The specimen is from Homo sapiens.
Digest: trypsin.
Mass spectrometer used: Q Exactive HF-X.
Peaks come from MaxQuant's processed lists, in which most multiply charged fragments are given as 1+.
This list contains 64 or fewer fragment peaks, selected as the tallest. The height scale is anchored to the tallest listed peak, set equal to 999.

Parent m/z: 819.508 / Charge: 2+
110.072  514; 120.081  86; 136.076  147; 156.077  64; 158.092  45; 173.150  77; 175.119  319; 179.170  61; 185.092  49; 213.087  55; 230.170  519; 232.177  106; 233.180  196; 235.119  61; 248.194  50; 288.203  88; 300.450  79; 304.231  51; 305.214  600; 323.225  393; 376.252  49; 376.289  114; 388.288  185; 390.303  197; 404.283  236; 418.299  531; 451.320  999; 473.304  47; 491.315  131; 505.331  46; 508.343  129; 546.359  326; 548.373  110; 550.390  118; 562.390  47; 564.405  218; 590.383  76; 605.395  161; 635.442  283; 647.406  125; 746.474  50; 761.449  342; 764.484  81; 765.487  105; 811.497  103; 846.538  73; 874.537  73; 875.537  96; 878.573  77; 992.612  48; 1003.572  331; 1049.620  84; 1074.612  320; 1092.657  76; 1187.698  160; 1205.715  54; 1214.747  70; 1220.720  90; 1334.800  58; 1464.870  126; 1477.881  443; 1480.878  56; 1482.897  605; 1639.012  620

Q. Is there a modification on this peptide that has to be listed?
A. Yes, this peptide has a TMTpro tag on the N-terminus and a TMTpro tag on K9.

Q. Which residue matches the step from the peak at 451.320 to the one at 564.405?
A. Difference 113.085, in line with leucine or isoleucine (L/I) (residue mass 113.084).

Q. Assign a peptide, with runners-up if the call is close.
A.
- [TMTpro]-LQTNIEALK[TMTpro] (0.99)

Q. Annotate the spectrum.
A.
- y1 +K[TMTpro], 451.320
- y2 +L, 564.405
- y3 +A, 635.442
- y4 +E, 764.484
- y7 +TNI, 1092.657
- y8 +Q, 1220.720
- b1 +[TMTpro]-L, 418.299
- b2 +Q, 546.359
- b3 +T, 647.406
- b4 +N, 761.449
- b5 +I, 874.537
- b6 +E, 1003.572
- b7 +A, 1074.612
- b8 +L, 1187.698
- y4-H2O, 746.474
- a1, 390.303
- a5, 846.538
- intact tag, 305.214

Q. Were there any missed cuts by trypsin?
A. No site was missed.

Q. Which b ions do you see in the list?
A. b1, b2, b3, b4, b5, b6, b7 and b8.

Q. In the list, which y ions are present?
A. y1, y2, y3, y4, y7 and y8.

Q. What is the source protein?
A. Myoferlin (MYOF, Q9NZM1), residues 667 to 675.